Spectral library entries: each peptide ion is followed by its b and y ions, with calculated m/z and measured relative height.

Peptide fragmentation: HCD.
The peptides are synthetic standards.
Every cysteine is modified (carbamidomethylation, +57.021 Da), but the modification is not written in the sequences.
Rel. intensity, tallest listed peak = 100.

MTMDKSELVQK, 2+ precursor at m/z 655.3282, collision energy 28
147.113	94	y1
233.095	69	b2
275.171	55	y2
374.240	31	y3
479.163	33	b4
539.284	77	y9²⁺
589.808	100	y10²⁺
703.398	87	y6
831.493	52	y7
936.417	76	b8
946.520	91	y8
1035.485	90	b9
1077.561	67	y9
1178.609	36	y10

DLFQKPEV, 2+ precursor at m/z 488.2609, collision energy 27
118.086	50	y1
229.118	67	b2
344.182	44	y3
374.205	58	y6²⁺
376.187	9	b3
472.277	49	y4
600.335	39	y5
729.393	7	b6
747.404	100	y6
858.436	11	b7

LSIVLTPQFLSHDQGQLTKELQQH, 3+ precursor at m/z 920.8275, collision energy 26
156.077	7	y1
201.123	10	b2
284.135	3	y2
314.207	21	b3
412.194	3	y3
413.276	23	b4
525.278	4	y4
526.360	5	b5
627.408	5	b6
654.321	4	y5
655.347	2	y11²⁺
712.860	1	y12²⁺
781.390	2	y13²⁺
782.416	3	y6
824.906	5	y14²⁺
881.448	3	y15²⁺
883.463	6	y7
954.982	5	y16²⁺
996.547	2	y8
1019.011	3	y17²⁺
1067.537	100	y18²⁺
1118.061	53	y19²⁺
1174.603	40	y20²⁺
1181.627	3	y10
1224.138	17	y21²⁺
1280.680	3	y22²⁺
1303.203	1	b23²⁺
1309.686	3	y11
1324.196	2	y23²⁺
1424.713	2	y12
1561.772	1	y13
1648.804	2	y14

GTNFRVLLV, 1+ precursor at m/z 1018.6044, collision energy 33
273.119	19	b3
420.188	21	b4
576.289	100	b5
675.357	20	b6
746.492	18	y6
788.441	21	b7
901.525	68	b8